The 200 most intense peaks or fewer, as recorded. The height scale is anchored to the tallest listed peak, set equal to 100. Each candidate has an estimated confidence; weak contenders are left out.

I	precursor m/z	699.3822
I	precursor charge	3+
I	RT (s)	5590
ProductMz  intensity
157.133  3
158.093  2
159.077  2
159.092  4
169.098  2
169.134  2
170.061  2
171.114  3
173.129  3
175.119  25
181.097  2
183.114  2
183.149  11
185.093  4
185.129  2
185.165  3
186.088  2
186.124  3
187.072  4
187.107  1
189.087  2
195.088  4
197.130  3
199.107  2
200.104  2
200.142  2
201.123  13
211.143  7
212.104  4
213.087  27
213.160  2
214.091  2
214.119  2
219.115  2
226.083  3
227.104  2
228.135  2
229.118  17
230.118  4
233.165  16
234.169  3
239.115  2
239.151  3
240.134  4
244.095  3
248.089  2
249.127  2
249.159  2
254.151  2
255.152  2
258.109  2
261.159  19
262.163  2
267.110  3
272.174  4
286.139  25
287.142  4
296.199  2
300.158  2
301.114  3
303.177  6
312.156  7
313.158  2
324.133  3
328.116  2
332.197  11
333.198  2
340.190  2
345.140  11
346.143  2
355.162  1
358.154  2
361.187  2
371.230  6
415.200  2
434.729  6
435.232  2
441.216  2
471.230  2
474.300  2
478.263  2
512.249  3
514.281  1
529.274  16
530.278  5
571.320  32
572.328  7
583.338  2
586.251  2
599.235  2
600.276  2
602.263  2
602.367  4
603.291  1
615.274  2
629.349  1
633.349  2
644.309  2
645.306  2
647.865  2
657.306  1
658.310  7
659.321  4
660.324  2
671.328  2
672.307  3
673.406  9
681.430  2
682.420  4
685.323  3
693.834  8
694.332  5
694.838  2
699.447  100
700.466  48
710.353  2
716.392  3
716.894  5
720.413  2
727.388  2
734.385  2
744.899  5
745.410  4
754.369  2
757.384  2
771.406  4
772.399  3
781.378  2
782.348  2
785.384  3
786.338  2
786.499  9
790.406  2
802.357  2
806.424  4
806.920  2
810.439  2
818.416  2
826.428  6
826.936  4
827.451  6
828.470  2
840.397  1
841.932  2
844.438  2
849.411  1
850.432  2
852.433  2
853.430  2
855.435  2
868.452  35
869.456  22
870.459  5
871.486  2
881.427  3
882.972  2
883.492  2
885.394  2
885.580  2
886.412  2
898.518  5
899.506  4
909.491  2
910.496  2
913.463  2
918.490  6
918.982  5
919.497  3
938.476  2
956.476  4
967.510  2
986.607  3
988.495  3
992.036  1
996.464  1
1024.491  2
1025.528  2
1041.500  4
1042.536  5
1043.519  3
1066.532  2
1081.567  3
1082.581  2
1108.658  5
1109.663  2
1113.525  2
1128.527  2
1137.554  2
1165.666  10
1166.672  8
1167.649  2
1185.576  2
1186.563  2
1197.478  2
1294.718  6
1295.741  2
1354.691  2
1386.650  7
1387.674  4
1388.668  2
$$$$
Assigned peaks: 175.119 (y1 +R), 361.187 (y3 +AD), 181.097 (y3^2), 571.320 (y5 +PL), 898.518 (y8 +AQK), 1108.658 (y10 +PI), 1165.666 (y11 +G), 583.338 (y11^2), 1294.718 (y12 +E), 647.865 (y12^2), 716.392 (y13^2 +H), 744.899 (y14^2 +G), 826.428 (y15^2 +Y), 882.972 (y16^2 +L), 918.490 (y17^2 +A), 992.036 (y18^2 +F), 261.159 (b2 +LF), 332.197 (b3 +A), 988.495 (b9), 158.093 (y1-NH3), 810.439 (y7-NH3), 909.491 (y17-H2O^2), 913.463 (b8-H2O), 233.165 (a2), 300.158 (internal-LAD), 358.154 (internal-YGH), 234.169 (a2+i), 262.163 (b2+i), 333.198 (b3+i), 572.328 (y5+i), 716.894 (y13^2+i), 826.936 (y15^2+i), 1109.663 (y10+i), 1166.672 (y11+i)
Candidate: LFALYGHEGPIAQKPLADR (prob. 99%)
Mods: none
Formula: C97H150N26O26
Precursor mass error: +1.6 ppm
Intensity explained: 22%
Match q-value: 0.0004
Organism: Cupriavidus metallidurans
Measured neutral mass: 2095.125 Da

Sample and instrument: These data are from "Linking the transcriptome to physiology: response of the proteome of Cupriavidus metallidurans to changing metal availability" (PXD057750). The sample originates from Cupriavidus metallidurans CH34. Conditions of this sample: medium: Tris-buffered mineral salt medium with sodium gluconate. Protein digestion was performed with trypsin. Acquired on Orbitrap Exploris 480 with HCD.